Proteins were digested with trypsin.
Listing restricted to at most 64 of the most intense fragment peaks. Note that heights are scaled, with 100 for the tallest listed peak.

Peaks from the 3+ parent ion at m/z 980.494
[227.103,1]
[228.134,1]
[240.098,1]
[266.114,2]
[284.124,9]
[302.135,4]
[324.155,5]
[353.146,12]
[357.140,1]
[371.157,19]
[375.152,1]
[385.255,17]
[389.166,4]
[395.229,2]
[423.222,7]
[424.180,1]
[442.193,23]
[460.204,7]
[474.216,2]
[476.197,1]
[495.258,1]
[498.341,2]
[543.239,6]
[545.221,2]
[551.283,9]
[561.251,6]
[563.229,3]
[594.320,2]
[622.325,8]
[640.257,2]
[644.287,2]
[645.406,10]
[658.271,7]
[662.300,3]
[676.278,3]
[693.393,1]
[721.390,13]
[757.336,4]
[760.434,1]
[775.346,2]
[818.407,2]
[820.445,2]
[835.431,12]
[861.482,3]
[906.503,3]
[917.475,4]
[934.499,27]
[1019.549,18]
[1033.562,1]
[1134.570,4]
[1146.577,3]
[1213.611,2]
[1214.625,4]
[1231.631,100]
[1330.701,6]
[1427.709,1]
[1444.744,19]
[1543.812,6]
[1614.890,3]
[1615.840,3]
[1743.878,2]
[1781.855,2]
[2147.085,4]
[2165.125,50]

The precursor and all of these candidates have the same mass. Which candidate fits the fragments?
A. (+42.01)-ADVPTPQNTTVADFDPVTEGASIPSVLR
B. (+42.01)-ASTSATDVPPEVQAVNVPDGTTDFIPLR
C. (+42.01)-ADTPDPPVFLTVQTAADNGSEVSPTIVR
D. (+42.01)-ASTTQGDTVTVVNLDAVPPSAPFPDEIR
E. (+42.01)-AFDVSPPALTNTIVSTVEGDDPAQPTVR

B
Ion types: b and y; matched: 0 for A, 18 for B, 2 for C, 1 for D and 0 for E.

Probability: 0.99
Peak annotations: y11 = 1231.631; y20 = 2165.125; b5-H2O = 442.193; b4-H2O = 371.157; y13 = 1444.744; y9 = 1019.549; y3 = 385.255; y5 = 645.406; b3-H2O = 284.124; internal PPEVQ = 551.283; b5 = 460.204; internal VPPE = 423.222; b7-H2O = 658.271; b6-H2O = 543.239; b6 = 561.251; y14 = 1543.812; y12 = 1330.701; internal PPE = 324.155; b8-H2O = 757.336; b3 = 302.135; b4 = 389.166; y10 = 1134.570; b7 = 676.278; y7 = 861.482; y11-H2O = 1213.611; b8 = 775.346; y4 = 498.341; y13-NH3 = 1427.709; internal PE = 227.103; internal SATD = 375.152; y6 = 760.434; internal VQ = 228.134